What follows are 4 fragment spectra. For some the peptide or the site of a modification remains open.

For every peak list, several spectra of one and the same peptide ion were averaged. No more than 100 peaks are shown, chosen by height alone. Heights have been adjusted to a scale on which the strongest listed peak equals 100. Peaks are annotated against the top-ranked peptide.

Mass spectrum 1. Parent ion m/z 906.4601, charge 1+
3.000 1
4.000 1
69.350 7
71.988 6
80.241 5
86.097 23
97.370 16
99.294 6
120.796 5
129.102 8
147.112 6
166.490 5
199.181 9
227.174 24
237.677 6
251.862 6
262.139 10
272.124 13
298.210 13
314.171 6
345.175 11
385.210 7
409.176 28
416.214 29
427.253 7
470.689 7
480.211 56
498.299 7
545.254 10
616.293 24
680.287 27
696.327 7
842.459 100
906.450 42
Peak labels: y1 = 147.112 | y2 = 262.139 | y3 = 409.176 | y4 = 480.211 | y6 = 680.287 | b2 = 227.174 | b3 = 298.210 | b4 = 427.253 | y1-H2O = 129.102 | y3-CH4SO = 345.175 | y4-CH4SO = 416.214 | y5-CH4SO = 545.254 | y6-CH4SO = 616.293 | a2 = 199.181 | parent-CH4SO = 842.459 | parent = 906.450 | int AEA = 272.124 | int IAE = 314.171 | int IAEA = 385.210 | L/I immonium = 86.097
Call: LIAEAM[Oxidation]DK
Est. probability: 99%
Calculated mass: 905.4528 Da
Backbone bonds with an ion: 6 of 7
Order not shown by the fragments: none

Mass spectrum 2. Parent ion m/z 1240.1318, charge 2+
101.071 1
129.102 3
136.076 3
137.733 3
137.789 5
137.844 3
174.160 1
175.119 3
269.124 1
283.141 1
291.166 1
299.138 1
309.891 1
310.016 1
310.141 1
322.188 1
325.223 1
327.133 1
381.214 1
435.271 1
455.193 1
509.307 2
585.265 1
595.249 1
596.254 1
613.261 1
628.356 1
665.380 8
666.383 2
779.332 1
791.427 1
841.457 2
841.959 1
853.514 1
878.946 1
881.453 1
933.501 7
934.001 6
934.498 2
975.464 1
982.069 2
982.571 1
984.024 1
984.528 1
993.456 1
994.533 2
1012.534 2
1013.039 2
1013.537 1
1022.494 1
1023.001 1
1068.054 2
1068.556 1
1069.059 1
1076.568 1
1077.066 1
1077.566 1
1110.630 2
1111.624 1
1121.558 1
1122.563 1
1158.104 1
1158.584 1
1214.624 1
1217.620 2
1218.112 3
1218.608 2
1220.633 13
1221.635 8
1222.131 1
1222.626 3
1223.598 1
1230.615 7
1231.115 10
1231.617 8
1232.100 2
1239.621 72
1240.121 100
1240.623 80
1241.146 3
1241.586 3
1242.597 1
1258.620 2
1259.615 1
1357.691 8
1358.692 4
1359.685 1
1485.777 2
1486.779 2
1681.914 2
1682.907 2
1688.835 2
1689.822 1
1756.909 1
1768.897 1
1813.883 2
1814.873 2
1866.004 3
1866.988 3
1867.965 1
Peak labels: y1 = 175.119 | y16 = 1688.835 | b7 = 791.427 | y12-H2O = 1258.620 | y13-H2O = 1357.691 | b5-H2O = 509.307 | parent++ = 1240.121 | Y immonium = 136.076 | parent++ 13C = 1240.623 | y12-H2O 13C = 1259.615 | y13-H2O 13C = 1358.692 | y13-H2O 13C2 = 1359.685 | y16 13C = 1689.822
Call: KIVEGYTPESVEDITGVSASEIR
Est. probability: 60%

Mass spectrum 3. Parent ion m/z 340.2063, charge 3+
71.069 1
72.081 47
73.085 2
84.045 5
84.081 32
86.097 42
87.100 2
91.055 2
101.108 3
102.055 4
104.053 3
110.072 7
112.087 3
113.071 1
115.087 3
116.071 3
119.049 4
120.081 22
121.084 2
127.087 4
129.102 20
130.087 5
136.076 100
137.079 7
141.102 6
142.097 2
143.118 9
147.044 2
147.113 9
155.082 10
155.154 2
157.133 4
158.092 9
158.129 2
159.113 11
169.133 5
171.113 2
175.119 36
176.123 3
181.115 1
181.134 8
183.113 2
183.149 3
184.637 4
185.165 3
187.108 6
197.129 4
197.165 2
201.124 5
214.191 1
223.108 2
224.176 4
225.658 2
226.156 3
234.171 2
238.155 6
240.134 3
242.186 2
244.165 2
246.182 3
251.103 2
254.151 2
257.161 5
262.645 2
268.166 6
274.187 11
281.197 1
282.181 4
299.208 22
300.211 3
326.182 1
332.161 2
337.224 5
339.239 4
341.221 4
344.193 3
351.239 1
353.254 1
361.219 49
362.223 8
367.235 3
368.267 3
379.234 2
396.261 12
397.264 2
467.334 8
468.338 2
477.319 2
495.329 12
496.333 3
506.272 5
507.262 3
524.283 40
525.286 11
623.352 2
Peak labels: y1 = 175.119 | y2 = 274.187 | y3 = 361.219 | y3++ = 181.115 | y4 = 524.283 | y4++ = 262.645 | y5 = 623.352 | b2 = 242.186 | b3 = 299.208 | b4 = 396.261 | b5 = 495.329 | y1-NH3 = 158.092 | y2-NH3 = 257.161 | y3-NH3 = 344.193 | y4-H2O = 506.272 | b2-H2O = 224.176 | b3-H2O = 281.197 | b3-NH3 = 282.181 | b3-H2O++ = 141.102 | b4-NH3 = 379.234 | b5-H2O = 477.319 | a1 = 101.108 | a2 = 214.191 | a4 = 368.267 | a5 = 467.334 | int GP-CO = 127.087 | int LG-CO = 143.118 | int GP = 155.082 | int SV-CO = 159.113 | int PV-CO = 169.133 | int LG = 171.113 | int SV = 187.108 | int PV = 197.129 | int YS-CO = 223.108 | int YS = 251.103 | int GPV = 254.151 | int LGP = 268.166 | int LGPV = 367.235 | V immonium = 72.081 | K-NH3 immonium = 84.081 | L/I immonium = 86.097 | R-NH3 immonium = 112.087 | Y immonium = 136.076 | V immonium 13C = 73.085 | L/I immonium 13C = 87.100 | Y immonium 13C = 137.079 | y1 13C = 176.123 | b3 13C = 300.211 | y3 13C = 362.223 | b4 13C = 397.264 | a5 13C = 468.338 | b5 13C = 496.333 | y4 13C = 525.286
Call: KLGPVYSVR
Est. probability: 99%
Calculated mass: 1017.5971 Da
Backbone bonds with an ion: 7 of 8
Order not shown by the fragments: K1-L2

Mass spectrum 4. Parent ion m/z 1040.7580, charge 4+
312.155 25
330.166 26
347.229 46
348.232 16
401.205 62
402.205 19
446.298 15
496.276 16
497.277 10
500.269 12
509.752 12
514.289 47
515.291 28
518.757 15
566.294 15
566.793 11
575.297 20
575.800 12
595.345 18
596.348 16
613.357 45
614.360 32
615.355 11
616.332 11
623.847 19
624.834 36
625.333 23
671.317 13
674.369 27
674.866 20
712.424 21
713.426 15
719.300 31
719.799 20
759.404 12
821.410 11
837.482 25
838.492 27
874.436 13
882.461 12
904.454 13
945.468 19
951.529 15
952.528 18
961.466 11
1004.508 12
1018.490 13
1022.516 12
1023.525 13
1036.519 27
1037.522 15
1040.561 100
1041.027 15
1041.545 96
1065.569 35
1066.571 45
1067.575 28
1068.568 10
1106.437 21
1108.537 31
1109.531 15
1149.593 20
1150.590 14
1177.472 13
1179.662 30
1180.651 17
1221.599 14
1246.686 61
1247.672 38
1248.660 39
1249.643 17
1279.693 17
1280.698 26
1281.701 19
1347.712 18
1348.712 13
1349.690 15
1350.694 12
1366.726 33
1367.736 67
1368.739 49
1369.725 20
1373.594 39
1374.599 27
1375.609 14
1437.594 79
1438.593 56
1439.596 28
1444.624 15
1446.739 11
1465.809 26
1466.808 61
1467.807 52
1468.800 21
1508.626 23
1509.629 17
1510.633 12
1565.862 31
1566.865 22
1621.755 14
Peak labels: y5 = 671.317 | y9 = 1106.437 | y10 = 1177.472 | y12 = 1437.594 | y12++ = 719.300 | y13 = 1508.626 | b8 = 821.410 | b10 = 1036.519 | b10++ = 518.757 | b11 = 1149.593 | b11++ = 575.297 | b12 = 1248.660 | b12++ = 624.834 | b13 = 1347.712 | b13++ = 674.369 | y12-CH4SO = 1373.594 | y13-CH4SO = 1444.624 | b10-H2O = 1018.490 | b10-H2O++ = 509.752 | b11-H2O++ = 566.294 | b12-NH3++ = 616.332 | b21-H2O++ = 1023.525 | b11-H2O++ 13C = 566.793 | b11++ 13C = 575.800 | b12++ 13C = 625.333 | b13++ 13C = 674.866 | y12++ 13C = 719.799 | b10 13C = 1037.522 | b11 13C = 1150.590 | b12 13C = 1249.643 | b13 13C = 1348.712 | y12-CH4SO 13C = 1374.599 | y12-CH4SO 13C2 = 1375.609 | y12 13C = 1438.593 | y12 13C2 = 1439.596 | y13 13C = 1509.629 | y13 13C2 = 1510.633
Call: LEEHGALANTIVVVATASESAALQYLAPYAGC[Carbamidomethyl]AM[Oxidation]GEYFR
Est. probability: 90%
Calculated mass: 4159.0031 Da
Backbone bonds with an ion: 10 of 38
Order not shown by the fragments: L1-A8, N9-T10, V14-L26, P28-Y29, G31-M34, G35-R39

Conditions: Sampled organism(s): Escherichia coli. Precursors were fragmented using HCD.